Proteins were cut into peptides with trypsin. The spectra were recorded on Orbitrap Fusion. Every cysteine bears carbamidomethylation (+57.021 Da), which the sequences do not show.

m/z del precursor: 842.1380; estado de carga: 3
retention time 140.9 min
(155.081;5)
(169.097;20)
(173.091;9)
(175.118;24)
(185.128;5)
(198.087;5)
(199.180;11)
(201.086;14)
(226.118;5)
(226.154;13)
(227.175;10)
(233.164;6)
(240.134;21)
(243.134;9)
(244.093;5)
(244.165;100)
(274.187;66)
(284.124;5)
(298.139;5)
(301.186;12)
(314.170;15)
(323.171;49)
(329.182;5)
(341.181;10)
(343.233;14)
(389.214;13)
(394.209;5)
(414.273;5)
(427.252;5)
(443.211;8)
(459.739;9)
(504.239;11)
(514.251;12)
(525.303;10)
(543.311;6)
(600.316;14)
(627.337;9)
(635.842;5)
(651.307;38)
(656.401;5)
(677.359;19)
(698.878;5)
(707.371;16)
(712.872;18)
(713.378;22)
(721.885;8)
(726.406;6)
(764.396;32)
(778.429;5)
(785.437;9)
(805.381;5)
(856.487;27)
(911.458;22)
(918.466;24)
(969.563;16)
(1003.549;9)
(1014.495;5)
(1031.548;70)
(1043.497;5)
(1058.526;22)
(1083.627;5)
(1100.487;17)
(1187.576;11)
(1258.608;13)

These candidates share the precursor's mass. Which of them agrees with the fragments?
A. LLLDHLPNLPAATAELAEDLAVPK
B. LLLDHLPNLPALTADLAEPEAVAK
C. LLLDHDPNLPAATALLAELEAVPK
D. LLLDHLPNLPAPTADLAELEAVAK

The answer is C, LLLDHDPNLPAATALLAELEAVPK. Matched fragment ions of the b and y series: 5 for A, 1 for B, 17 for C and 1 for D.

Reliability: almost certain, 99%
Peak assignments: 244.17 [y2] | 1031.55 [b9] | 856.49 [y8] | 918.47 [b8] | 713.38 [b14-NH3^2] | 240.13 [internal-PAA] | 169.10 [internal-PA] | 677.36 [b13-H2O^2] | 712.87 [b14-H2O^2] | 969.56 [y9] | 707.37 [b6] | 314.17 [internal-LAE] | 201.09 [internal-AE] | 600.32 [b11^2] | 343.23 [y3] | 226.15 [y2-H2O] | 199.18 [a2] | 227.18 [b2] | 341.18 [internal-PAAT] | 525.30 [y5-H2O] | 627.34 [b12-NH3^2] | 785.44 [y7] | 1003.55 [a9] | 173.09 [internal-AT] | 459.74 [b8^2] | 243.13 [internal-EL] | 443.21 [internal-AELE] | 721.89 [b14^2] | 543.31 [y5] | 155.08 [internal-AT-H2O] | 414.27 [y4] | 185.13 [internal-AL] | 635.84 [b12^2] | 656.40 [y6] | 778.43 [b15^2] | 427.25 [internal-LLAE]